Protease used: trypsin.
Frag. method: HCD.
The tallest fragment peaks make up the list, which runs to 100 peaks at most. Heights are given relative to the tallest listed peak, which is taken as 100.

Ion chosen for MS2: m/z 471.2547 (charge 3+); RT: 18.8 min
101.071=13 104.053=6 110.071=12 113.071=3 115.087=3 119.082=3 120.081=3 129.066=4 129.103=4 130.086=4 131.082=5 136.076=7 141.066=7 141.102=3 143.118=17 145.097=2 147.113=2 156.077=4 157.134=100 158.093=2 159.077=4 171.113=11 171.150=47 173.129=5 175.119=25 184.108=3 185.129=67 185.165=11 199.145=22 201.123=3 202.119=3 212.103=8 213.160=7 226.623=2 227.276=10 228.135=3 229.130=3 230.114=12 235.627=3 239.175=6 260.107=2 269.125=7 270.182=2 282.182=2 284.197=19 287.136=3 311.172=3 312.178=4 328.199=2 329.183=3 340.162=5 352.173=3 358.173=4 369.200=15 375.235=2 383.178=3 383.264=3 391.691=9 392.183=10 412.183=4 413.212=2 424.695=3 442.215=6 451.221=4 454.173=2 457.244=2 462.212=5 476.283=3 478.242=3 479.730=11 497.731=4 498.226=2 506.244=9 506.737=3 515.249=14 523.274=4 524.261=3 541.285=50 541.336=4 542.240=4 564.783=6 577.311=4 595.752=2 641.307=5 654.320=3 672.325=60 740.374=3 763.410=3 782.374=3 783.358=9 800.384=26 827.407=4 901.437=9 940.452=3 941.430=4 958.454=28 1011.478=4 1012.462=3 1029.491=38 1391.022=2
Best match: ALVVAGTQMATGHR (confidence 0.99)
PTMs: none
Molecular formula: C59H102N20O18S
Theoretical neutral mass: 1410.7402 Da
Precursor mass error: +1.5 ppm
Matched intensity: 84%
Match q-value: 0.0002
Specificity: one end was not made by the enzyme
Peaks accounted for: 175.119 (y1 +R), 312.178 (y2 +H), 369.200 (y3 +G), 235.627 (y4^2+ +T), 541.285 (y5 +A), 672.325 (y6 +M), 800.384 (y7 +Q), 901.437 (y8 +T), 451.221 (y8^2+), 958.454 (y9 +G), 479.730 (y9^2+), 1029.491 (y10 +A), 515.249 (y10^2+), 564.783 (y11^2+ +V), 185.129 (b2 +AL), 284.197 (b3 +V), 383.264 (b4 +V), 158.093 (y1-NH3), 352.173 (y3-NH3), 226.623 (y4-H2O^2+), 523.274 (y5-H2O), 524.261 (y5-NH3), 654.320 (y6-H2O), 782.374 (y7-H2O), 783.358 (y7-NH3), 391.691 (y7-H2O^2+), 392.183 (y7-NH3^2+), 442.215 (y8-H2O^2+), 940.452 (y9-H2O), 941.430 (y9-NH3), 1011.478 (y10-H2O), 1012.462 (y10-NH3), 506.244 (y10-H2O^2+), 506.737 (y10-NH3^2+), 157.134 (a2), 129.066 (int AG), 131.082 (int GT-CO), 141.066 (int GT-H2O), 143.118 (int VA-CO), 159.077 (int GT), 171.113 (int VA), 171.150 (int VV-CO), 185.165 (int LV-CO), 199.145 (int VV), 202.119 (int TQ-CO), 212.103 (int TQ-H2O), 213.160 (int LV), 228.135 (int VAG), 230.114 (int TQ), 260.107 (int QM), 269.125 (int GTQ-H2O), 270.182 (int VVA), 287.136 (int GTQ), 329.183 (int VAGT), 358.173 (int AGTQ), 101.071 (imm. Q), 104.053 (imm. M), 110.071 (imm. H)